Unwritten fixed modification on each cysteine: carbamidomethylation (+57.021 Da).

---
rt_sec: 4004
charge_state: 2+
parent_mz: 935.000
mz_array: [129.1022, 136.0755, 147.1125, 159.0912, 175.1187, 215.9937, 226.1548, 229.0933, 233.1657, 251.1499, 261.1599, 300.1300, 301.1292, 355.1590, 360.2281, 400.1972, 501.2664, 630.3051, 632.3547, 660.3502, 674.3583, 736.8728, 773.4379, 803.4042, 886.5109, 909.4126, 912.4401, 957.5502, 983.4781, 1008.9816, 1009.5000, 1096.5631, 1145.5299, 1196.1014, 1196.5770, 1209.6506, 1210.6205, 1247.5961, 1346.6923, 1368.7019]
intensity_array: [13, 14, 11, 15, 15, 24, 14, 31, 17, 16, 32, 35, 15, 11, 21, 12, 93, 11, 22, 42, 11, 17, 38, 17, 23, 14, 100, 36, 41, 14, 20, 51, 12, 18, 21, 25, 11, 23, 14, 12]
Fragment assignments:
- y1, 147.11
- y5, 501.27
- y6, 630.31
- y9, 912.44
- y10, 983.48
- y11, 1096.56
- y12, 1209.65
- y13, 1346.69
- b2, 261.16
- b3, 360.23
- b5, 660.35
- b6, 773.44
- b7, 886.51
- b8, 957.55
- y1-H2O, 129.10
- a2, 233.17
- a5, 632.35
- int. HI, 251.15
- int. YH, 301.13
- int. QEP, 355.16
- int. VYH, 400.20
- immonium Y, 136.08
Assignment: FIVYHILAPGQEPGAEK
Assignment confidence: 0.99
Modified residues: none | Formula: C88H133N21O24 | Monoisotopic mass: 1867.9832 Da | Bonds covered: 10 of 16 | Precursor neutral mass: 1867.985 Da

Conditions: enzyme=trypsin. Which instrument and fragmentation? Q Exactive HF-X and HCD.